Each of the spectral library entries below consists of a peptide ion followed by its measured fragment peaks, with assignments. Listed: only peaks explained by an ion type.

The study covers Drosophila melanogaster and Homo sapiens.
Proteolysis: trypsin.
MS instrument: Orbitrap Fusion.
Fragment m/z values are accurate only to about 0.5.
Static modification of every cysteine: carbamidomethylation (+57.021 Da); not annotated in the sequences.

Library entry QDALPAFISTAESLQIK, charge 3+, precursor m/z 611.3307
120.1 999 F immonium
147.1 184 y1
242.1 179 y2-18
244.1 201 b2
260.2 187 y2
315.1 263 b3
371.2 167 y3-17
388.2 168 y3
428.2 504 b4
463.3 222 b9-18^2
501.3 196 y4
578.2 205 b6-18
588.3 417 y5
589.2 213 y5 isotope
596.2 429 b6
597.2 177 b6 isotope
699.3 139 y6-18
717.3 681 y6
718.3 338 y6 isotope
725.3 295 b7-18
743.2 962 b7
744.3 428 b7 isotope
788.4 651 y7
789.3 263 y7 isotope
889.4 406 y8
890.4 217 y8 isotope
976.5 776 y9
977.4 455 y9 isotope
Assignment confidence: 0.99

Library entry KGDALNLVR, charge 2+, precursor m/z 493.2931
169.1 89 b2-17
175.1 358 y1
186.1 93 b2
251.1 158 y4^2
274.3 98 y2
283.1 143 b3-18
301.1 117 b3
484.5 601 p-18^2
485.2 284 b5
501.2 194 y4
614.2 245 y5
685.3 356 y6
686.3 116 y6 isotope
712.3 78 b7
800.3 253 y7
857.3 999 y8
858.3 382 y8 isotope
Assignment confidence: 0.99

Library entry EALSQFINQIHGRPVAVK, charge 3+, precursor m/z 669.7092
120.1 82 F immonium
129.1 217 y1-18
147.1 143 y1
173.1 249 a2
183.1 220 b2-18
201.1 472 b2
296.1 123 b3-18
314.1 87 b3
383.1 96 b4-18
432.2 82 y8^2
513.3 104 y5
529.3 91 b5
553.0 81 y10^2
609.9 478 y11^2
658.2 116 b6-18
666.5 483 y12^2
726.3 156 y7
740.0 905 y13^2
771.3 95 b7-18
804.0 326 y14^2
847.5 999 y15^2
863.4 290 y8
864.3 116 y8 isotope
904.0 286 y16^2
Assignment confidence: 0.99

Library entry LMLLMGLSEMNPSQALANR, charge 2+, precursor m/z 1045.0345
175.1 86 y1
217.2 185 a2
245.1 600 b2
289.1 161 y2
358.1 964 b3
359.1 102 b3 isotope
360.2 361 y3
443.2 179 a4
471.2 295 b4
472.2 79 b4 isotope
473.2 218 y4
526.3 67 y5-18
544.2 240 y5
574.2 64 a5
602.2 85 b5
631.3 138 a6
641.3 153 b6-18
659.3 254 b6
660.2 75 b6 isotope
672.2 76 y6
744.3 108 a7 or y14^2
759.3 79 y7
772.3 128 b7
839.4 55 y8-17
856.3 999 y8
857.3 397 y8 isotope
970.4 612 y9
971.4 200 y9 isotope
1036.1 73 p-18^2
1101.4 479 y10
1102.4 168 y10 isotope
1230.5 178 y11
1317.5 215 y12
1318.5 102 y12 isotope
1487.6 150 y14
1488.6 68 y14 isotope
1618.6 60 y15
Assignment confidence: 0.99